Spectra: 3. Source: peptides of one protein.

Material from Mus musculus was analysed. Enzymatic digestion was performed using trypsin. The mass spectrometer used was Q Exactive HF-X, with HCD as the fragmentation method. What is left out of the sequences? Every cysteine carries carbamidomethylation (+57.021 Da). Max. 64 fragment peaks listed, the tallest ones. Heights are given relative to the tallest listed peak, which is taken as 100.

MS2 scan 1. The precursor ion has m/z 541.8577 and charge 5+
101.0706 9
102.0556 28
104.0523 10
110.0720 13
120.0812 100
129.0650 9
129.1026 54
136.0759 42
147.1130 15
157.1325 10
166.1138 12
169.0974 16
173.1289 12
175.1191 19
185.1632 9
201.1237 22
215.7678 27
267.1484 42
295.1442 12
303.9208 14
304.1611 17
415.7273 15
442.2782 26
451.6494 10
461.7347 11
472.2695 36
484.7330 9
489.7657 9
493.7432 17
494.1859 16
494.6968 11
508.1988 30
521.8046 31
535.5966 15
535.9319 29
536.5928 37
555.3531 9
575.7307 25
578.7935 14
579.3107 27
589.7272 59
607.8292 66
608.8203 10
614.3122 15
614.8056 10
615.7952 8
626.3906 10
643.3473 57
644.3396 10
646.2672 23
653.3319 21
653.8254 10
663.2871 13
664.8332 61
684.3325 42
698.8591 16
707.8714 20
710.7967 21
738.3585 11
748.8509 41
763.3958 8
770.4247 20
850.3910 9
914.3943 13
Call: CSCYHHGLYLEAGDVILRQEER, 99%
Fragment matches:
101.0706 imm(Q)
102.0556 imm(E)
110.0720 imm(H)
136.0759 imm(Y)
175.1191 y1
304.1611 y2
415.7273 y6(2+)
451.6494 b7(2+)
472.2695 y7(2+)
508.1988 b8(2+)
521.8046 y8(2+)
579.3107 y9(2+)
589.7272 b9(2+)
607.8292 y10(2+)
643.3473 y11(2+)
646.2672 b10(2+)
698.8591 y12-H2O(2+)
707.8714 y12(2+)
710.7967 b11(2+)

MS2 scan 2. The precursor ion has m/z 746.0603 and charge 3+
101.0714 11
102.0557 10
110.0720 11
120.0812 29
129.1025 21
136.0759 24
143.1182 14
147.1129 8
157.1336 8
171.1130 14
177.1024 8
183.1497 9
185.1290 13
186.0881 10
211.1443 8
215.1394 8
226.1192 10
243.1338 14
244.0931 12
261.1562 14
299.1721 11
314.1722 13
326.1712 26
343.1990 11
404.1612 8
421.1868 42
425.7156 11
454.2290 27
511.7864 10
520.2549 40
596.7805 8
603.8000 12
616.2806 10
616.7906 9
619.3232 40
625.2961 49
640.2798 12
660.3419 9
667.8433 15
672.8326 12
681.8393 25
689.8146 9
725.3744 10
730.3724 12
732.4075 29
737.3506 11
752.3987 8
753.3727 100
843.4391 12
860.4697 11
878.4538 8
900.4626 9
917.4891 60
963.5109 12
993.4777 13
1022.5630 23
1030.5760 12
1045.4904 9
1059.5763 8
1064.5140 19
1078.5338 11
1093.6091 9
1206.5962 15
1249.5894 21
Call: AVMHSNIPLDQLGQIVVCNK, 99%
Fragment matches:
101.0714 imm(Q)
110.0720 imm(H)
129.1025 y1-H2O
143.1182 a2
147.1129 y1
171.1130 b2
183.1497 int IP-CO
186.0881 int GQ
211.1443 int IP
244.0931 int DQ
261.1562 y2
299.1721 int QLG
326.1712 int PLD
404.1612 y3-NH3
421.1868 y3
425.7156 b8(2+)
454.2290 int PLDQ
520.2549 y4
603.8000 b11(2+)
619.3232 y5
660.3419 b12(2+)
725.3744 a7
732.4075 y6
753.3727 b7
843.4391 y7-NH3
860.4697 y7
900.4626 y8-NH3
917.4891 y8
963.5109 b9
1030.5760 y9
1078.5338 b10
1206.5962 b11

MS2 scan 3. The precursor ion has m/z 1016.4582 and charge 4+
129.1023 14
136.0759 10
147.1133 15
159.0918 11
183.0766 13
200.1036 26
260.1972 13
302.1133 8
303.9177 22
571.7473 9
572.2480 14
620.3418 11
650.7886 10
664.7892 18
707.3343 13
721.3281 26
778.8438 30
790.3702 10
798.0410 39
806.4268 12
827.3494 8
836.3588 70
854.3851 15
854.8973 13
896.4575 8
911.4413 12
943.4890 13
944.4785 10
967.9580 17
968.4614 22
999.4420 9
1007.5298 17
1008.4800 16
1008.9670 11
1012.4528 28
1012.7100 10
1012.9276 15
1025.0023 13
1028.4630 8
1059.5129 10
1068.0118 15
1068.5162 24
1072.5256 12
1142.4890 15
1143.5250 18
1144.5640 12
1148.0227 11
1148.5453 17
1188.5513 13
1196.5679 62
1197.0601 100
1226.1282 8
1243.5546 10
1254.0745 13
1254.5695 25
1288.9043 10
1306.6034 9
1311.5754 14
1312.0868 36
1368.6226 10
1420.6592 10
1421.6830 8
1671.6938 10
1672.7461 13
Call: AQSSCHDKLDWLDDPCSLNIESANYAEHWCSLLK, 99%
Fragment matches:
129.1023 y1-H2O
136.0759 imm(Y)
147.1133 y1
159.0918 imm(W)
183.0766 b2-NH3
200.1036 b2
260.1972 y2
302.1133 int DW
571.7473 b10(2+)
572.2480 int PCSLN
620.3418 y5
664.7892 b11(2+)
721.3281 b12(2+)
778.8438 b13(2+)
798.0410 y20(3+)
806.4268 y6
827.3494 b14-H2O(2+)
836.3588 b14(2+)
854.3851 y14(2+)
943.4890 y7
967.9580 y16(2+)
968.4614 y16(2+) iso1
1059.5129 y18-NH3(2+)
1068.0118 y18(2+)
1068.5162 y18(2+) iso1
1072.5256 y8
1142.4890 b10
1148.0227 y19(2+)
1196.5679 y20(2+)
1197.0601 y20(2+) iso1
1254.0745 y21(2+)
1254.5695 y21(2+) iso1
1306.6034 y10
1311.5754 y22(2+)
1312.0868 y22(2+) iso1
1420.6592 y11
1671.6938 b14

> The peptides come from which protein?
Mucin-2 (Muc2, Q80Z19).